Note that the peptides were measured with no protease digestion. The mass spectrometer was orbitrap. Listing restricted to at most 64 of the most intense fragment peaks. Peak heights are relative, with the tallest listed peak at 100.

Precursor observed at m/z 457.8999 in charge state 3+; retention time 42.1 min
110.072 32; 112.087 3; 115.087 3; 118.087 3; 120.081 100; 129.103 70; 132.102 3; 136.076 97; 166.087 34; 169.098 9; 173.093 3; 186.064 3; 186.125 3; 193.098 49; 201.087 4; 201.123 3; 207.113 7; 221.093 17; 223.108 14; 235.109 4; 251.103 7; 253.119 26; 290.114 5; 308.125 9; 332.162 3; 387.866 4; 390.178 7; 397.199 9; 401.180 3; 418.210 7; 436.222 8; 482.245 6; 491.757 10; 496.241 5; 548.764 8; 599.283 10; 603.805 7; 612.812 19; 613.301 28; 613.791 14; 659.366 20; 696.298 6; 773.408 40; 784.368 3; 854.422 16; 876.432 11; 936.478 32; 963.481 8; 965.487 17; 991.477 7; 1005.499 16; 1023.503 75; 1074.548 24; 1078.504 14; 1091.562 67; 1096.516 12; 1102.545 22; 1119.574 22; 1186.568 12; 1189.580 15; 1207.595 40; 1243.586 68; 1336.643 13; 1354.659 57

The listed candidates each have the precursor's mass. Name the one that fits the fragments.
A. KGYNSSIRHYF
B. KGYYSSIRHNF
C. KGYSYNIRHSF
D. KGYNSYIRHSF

Option: C; peptide: KGYSYNIRHSF. Matches among the b and y ions: 6 for A, 8 for B, 15 for C and 11 for D.

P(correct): 99%
Marked peaks: y1 +F at 166.09, y2 +S at 253.12, y3 +H at 390.18, y5 +IR at 659.37, y6 +N at 773.41, y7 +Y at 936.48, y8 +S at 1023.50, y9 +Y at 1186.57, y10 +G at 1243.59, b2 +KG at 186.13, b4 +YS at 436.22, b5 +Y at 599.28, b8^2 +NIR at 491.76, b9 +H at 1119.57, b10^2 +S at 603.81, y2-H2O at 235.11, y8-H2O at 1005.50, y10-NH3^2 at 613.79, b2-NH3 at 169.10, b3-NH3 at 332.16, b4-H2O at 418.21, b6-NH3 at 696.30, b8-NH3 at 965.49, b9-NH3 at 1102.55, b10-NH3 at 1189.58, internal-GY-CO at 193.10, internal-GY at 221.09, internal-YS-CO at 223.11, internal-YS at 251.10, internal-GYS-H2O at 290.11, internal-GYS at 308.13, imm H at 110.07, imm R-NH3 at 112.09, imm F at 120.08, imm Y at 136.08